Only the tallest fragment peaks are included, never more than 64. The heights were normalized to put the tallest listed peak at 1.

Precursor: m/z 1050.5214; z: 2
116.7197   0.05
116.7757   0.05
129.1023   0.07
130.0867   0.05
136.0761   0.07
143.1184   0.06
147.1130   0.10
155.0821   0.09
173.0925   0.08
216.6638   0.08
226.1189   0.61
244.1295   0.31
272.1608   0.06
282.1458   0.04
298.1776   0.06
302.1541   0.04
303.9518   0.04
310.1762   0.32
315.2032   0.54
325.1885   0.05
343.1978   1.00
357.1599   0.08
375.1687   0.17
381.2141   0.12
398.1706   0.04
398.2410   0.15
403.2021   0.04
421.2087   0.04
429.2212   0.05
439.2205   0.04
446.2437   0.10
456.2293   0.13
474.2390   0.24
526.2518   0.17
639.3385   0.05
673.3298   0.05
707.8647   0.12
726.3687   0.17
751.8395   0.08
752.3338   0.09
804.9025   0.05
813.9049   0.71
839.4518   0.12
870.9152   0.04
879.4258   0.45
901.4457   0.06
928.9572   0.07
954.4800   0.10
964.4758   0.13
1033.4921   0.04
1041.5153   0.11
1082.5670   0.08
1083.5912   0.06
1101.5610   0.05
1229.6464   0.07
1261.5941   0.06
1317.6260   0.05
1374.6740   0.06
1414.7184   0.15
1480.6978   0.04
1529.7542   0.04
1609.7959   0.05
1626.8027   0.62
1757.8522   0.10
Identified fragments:
129.1023,y1-18
130.0867,y1-17
136.0761,imm. Y
147.1130,y1
155.0821,b2-18
173.0925,b2
226.1189,b3-18
244.1295,b3
272.1608,internal-TAV
302.1541,internal-AVM
310.1762,y2
315.2032,a4
325.1885,b4-18
343.1978,b4
398.1706,internal-PDGQ
403.2021,internal-TAVM
421.2087,y3-18
439.2205,y3
446.2437,a5
456.2293,b5-18
474.2390,b5
526.2518,y4
639.3385,y5
673.3298,internal-PDGQFK
707.8647,y12^2
726.3687,y6
804.9025,y14-18^2
813.9049,y14^2
839.4518,y7
870.9152,y15-17^2
879.4258,y15^2
928.9572,y16^2
954.4800,y8
964.4758,y17^2
1041.5153,precursor-18^2
1082.5670,y9
1229.6464,y10
1261.5941,b12
1374.6740,b13
1414.7184,y12
1529.7542,y13
1626.8027,y14
1757.8522,y15
Possible identities:
* ATAVMPDGQFKDISLSEYK | 0.99
Mods: none
Calculated mass: 2099.0245 Da
Error: +1.8 ppm
Share of listed intensity explained: 84%
Bond coverage: 16 of 18
From protein: Peroxiredoxin-1 (Prdx1, P35700)
Position in protein: 17-35
Taxon: Mus musculus

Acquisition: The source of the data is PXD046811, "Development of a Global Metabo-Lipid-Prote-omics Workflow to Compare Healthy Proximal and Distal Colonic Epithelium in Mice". The sample was prepared from Mus musculus. Sample conditions: genotype: wild type; health: healthy. Protease for the digest: trypsin. Fragment spectra were generated by HCD and measured on Q Exactive HF-X.